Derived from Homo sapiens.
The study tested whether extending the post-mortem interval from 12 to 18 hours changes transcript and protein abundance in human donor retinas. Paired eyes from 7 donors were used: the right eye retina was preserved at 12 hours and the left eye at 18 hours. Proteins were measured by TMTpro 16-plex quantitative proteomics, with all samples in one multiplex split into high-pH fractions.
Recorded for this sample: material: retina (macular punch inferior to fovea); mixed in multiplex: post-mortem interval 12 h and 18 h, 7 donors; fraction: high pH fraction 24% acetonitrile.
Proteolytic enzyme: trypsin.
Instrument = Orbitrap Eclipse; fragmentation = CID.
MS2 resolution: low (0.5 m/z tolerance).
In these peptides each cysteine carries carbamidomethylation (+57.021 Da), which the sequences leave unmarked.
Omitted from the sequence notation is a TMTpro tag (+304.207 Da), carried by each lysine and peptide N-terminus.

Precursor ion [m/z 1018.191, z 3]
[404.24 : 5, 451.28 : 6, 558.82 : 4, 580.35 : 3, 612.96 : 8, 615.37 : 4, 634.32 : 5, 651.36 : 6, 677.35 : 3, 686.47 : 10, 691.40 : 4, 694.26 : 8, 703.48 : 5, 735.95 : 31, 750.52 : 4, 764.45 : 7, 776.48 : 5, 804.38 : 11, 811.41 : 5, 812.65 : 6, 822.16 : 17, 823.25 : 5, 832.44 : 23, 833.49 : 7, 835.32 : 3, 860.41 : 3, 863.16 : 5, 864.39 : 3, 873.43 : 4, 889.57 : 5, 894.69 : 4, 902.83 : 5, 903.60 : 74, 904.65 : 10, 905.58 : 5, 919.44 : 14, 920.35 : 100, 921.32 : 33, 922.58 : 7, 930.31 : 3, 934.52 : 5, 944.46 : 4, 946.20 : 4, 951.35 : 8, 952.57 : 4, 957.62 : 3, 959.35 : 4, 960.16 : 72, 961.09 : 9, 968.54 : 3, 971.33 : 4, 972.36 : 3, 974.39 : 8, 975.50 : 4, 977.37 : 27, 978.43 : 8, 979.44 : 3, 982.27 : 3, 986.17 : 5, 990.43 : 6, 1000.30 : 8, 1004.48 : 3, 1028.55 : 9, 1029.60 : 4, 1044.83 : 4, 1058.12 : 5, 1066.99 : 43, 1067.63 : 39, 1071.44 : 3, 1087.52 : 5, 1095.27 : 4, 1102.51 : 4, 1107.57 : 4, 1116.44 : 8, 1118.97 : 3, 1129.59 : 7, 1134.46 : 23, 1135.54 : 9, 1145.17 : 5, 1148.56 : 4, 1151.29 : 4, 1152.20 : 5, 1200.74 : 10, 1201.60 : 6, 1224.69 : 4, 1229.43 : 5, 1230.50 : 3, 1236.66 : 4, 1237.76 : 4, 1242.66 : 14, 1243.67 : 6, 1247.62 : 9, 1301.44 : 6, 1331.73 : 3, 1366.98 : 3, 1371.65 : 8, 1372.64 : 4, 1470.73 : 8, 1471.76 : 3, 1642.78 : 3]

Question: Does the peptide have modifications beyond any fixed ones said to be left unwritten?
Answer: Negative.

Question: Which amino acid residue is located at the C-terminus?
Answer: R, arginine.

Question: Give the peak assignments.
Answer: 694.26 is y5, 920.35 is y7 +PE, 1134.46 is y9 +LT, 1247.62 is y10 +I, 703.48 is b4, 832.44 is b5 +E, 1028.55 is b7 +PV, 1129.59 is b8 +T, 1242.66 is b9 +L, 1371.65 is b10 +E, 686.47 is b10 2+, 1470.73 is b11 +V, 735.95 is b11 2+, 1642.78 is b13 +GD, 822.16 is b13 2+, 903.60 is b14 2+ +Y, 960.16 is b15 2+ +I, 1066.99 is b17 2+ +LT, 1116.44 is y9-H2O, 1224.69 is b9-H2O, 804.38 is a5, 833.49 is b5 isotope, 921.32 is y7 isotope, 1029.60 is b7 isotope, 1135.54 is y9 isotope, 1243.67 is b9 isotope, 1372.64 is b10 isotope, 1471.76 is b11 isotope

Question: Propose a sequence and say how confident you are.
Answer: GIDIEPVTLEVGDYILTPEMCVER (prob. 0.99)

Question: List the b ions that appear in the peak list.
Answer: b4, b5, b7, b8, b9, b10, b11, b13, b14, b15 and b17.

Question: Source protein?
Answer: DNA repair endonuclease XPF (ERCC4, Q92889), residues 703 to 726.